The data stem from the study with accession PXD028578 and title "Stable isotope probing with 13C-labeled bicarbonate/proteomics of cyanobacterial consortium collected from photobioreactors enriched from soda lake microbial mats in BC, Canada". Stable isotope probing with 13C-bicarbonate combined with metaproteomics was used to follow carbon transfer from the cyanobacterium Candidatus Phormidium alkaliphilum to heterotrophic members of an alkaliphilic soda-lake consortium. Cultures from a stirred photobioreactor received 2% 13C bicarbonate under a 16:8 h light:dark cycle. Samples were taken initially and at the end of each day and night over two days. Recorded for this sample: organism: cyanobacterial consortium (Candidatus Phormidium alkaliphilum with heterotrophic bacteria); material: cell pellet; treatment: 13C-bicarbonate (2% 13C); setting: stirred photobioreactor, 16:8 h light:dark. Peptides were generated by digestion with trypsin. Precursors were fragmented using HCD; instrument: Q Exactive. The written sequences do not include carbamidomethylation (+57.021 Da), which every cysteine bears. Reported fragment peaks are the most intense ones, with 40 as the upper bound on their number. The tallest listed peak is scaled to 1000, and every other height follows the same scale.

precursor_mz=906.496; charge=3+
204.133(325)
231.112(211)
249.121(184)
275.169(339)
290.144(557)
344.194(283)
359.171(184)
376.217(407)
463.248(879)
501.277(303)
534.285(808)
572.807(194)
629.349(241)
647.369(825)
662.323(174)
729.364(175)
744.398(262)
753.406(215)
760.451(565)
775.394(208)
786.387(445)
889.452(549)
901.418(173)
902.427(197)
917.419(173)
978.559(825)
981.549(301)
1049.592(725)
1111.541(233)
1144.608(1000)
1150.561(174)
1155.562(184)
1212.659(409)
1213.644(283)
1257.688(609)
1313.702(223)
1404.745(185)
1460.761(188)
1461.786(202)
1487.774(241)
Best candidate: VVGLAHFTVGYIFTYAAFLIASTAGK
Match confidence: very high, 99%
Calculated monoisotopic mass: 2716.4629 Da; Bonds covered: 14 of 25; Order not shown by the fragments: V1-G10, A17-F18, G25-K26
Peak annotations: {"204.133": "y2", "231.112": "int(FT-H2O)", "249.121": "int(FT)", "275.169": "y3", "376.217": "y4", "463.248": "y5", "534.285": "y6", "572.807": "b11++", "629.349": "b12++", "647.369": "y7", "744.398": "b14-H2O++", "753.406": "b14++", "760.451": "y8", "978.559": "y10", "981.549": "b10", "1049.592": "y11", "1144.608": "b11", "1212.659": "y12", "1257.688": "b12", "1313.702": "y13", "1460.761": "y14"}